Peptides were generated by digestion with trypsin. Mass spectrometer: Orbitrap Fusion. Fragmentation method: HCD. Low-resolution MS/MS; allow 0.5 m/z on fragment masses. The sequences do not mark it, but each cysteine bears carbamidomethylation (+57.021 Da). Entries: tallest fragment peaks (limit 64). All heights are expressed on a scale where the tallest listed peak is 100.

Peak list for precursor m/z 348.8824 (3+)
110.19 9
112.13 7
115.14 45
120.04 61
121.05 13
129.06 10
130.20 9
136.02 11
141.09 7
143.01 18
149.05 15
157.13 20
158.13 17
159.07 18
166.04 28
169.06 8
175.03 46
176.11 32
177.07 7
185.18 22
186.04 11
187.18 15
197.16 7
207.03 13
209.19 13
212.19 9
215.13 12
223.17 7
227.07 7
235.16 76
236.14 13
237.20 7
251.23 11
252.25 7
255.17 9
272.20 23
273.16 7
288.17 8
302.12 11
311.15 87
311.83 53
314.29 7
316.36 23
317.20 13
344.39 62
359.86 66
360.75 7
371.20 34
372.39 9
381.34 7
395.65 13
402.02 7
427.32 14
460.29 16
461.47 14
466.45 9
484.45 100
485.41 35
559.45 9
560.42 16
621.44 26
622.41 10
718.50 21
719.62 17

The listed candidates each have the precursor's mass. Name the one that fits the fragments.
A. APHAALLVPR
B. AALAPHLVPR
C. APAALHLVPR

Answer: B, AALAPHLVPR. Matched b and y ions by option: 6 for A, 11 for B and 8 for C.

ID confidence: 99%
Labelled peaks: 110.19 = immonium H | 115.14 = a2 | 143.01 = b2 | 157.13 = y1-H2O | 175.03 = y1 | 255.17 = y2-NH3 | 272.20 = y2 | 311.15 = y5 2+ | 359.86 = y6 2+ | 371.20 = y3 | 372.39 = y3 isotope | 395.65 = y7 2+ | 484.45 = y4 | 485.41 = y4 isotope | 621.44 = y5 | 622.41 = y5 isotope | 718.50 = y6